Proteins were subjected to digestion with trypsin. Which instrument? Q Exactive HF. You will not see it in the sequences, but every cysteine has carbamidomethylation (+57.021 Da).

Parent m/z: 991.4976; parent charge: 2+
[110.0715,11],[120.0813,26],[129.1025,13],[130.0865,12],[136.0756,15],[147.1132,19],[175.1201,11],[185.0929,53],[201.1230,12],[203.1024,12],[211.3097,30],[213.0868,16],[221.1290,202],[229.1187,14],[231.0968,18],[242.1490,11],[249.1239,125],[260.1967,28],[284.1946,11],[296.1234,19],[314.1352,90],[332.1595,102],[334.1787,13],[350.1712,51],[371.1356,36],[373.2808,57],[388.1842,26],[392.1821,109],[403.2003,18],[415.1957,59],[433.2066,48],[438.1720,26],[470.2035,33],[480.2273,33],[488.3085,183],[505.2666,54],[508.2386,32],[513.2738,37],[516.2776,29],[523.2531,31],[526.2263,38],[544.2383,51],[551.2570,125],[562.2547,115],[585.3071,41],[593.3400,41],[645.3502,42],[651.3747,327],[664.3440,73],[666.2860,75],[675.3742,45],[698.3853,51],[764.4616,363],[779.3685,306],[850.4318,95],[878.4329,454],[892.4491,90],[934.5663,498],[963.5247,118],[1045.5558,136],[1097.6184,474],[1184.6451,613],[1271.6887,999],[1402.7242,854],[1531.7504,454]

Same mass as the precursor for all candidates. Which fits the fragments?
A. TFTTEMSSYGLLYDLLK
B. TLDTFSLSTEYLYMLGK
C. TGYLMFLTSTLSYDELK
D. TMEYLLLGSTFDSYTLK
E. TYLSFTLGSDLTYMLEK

Answer: A (TFTTEMSSYGLLYDLLK).

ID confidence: 0.99
Peak assignments:
120.0813,immonium F
129.1025,y1-H2O
130.0865,y1-NH3
136.0756,immonium Y
147.1132,y1
185.0929,int. TT-H2O
201.1230,int. DL-CO
203.1024,int. TT
213.0868,int. TE-H2O
221.1290,a2
229.1187,int. DL
231.0968,int. TE
249.1239,b2
260.1967,y2
284.1946,int. GLL
332.1595,b3-H2O
334.1787,int. YGL
350.1712,b3
373.2808,y3
392.1821,int. LYD
433.2066,b4-H2O
488.3085,y4
505.2666,int. LLYD
562.2547,b5-H2O
651.3747,y5
764.4616,y6
934.5663,y8
1097.6184,y9
1184.6451,y10
1271.6887,y11
1402.7242,y12
1531.7504,y13